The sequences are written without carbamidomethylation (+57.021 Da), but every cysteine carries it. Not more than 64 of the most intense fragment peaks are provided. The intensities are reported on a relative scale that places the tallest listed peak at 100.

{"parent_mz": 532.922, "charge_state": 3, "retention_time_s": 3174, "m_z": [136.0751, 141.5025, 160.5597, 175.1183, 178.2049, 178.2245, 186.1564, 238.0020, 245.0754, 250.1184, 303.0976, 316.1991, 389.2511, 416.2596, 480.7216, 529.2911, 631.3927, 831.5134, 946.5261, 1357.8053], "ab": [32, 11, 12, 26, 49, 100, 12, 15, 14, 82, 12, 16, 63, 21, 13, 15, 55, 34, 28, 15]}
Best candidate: NYEDEDSLK(+114.04)TLR
Reliability: highly likely
Mods: a diglycine remnant of ubiquitin on K9
Elemental formula: C66H105N19O27
Calculated monoisotopic mass: 1595.7427 Da
Cleavages seen: 5 of 11
Source protein: DNA topoisomerase 2-alpha (TOP2A, P11388)
Position in protein: 521-532
Fragment matches:
175.1183 → y1+
389.2511 → y3+
631.3927 → y4+
316.1991 → y4++
831.5134 → y6+
416.2596 → y6++
946.5261 → y7+
529.2911 → y8-H2O++
250.1184 → a2+
245.0754 → internal-ED
136.0751 → imm. Y

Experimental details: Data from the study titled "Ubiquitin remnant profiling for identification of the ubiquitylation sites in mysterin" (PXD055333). Material from Homo sapiens was analysed. Sample details: strain: HEK293T; material: cells; extract: K-ε-GG ubiquitin remnant peptide enrichment. Protease: trypsin. MS2 spectra: HCD, acquired on Orbitrap Fusion Lumos.